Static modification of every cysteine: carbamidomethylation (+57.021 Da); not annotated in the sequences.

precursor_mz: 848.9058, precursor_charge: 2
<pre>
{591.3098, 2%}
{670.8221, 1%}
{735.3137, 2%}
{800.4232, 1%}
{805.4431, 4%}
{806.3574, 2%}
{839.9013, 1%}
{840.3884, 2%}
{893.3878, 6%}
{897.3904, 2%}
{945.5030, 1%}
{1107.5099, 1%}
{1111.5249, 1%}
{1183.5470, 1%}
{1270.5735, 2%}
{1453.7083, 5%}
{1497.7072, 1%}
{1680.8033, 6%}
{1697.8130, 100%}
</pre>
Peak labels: y11 2+ = 670.8221, b7 = 800.4232, p-H2O 2+ = 839.9013, p-NH3 2+ = 840.3884, y7 = 897.3904, y8 = 1111.5249, y12 = 1453.7083
Peptide matches: {"DQLGTAK[hydroxyisobutyryl]NANEM[Oxidation]FR": "tentative"}
Precursor neutral mass: 1695.797 Da

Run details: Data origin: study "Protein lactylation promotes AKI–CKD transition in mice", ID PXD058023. The sample originates from Mus musculus. Recorded for this sample: material: kidney. Digestion protease: trypsin. MS used: timsTOF Pro. The software merged each recognised isotope cluster into one peak at charge 1.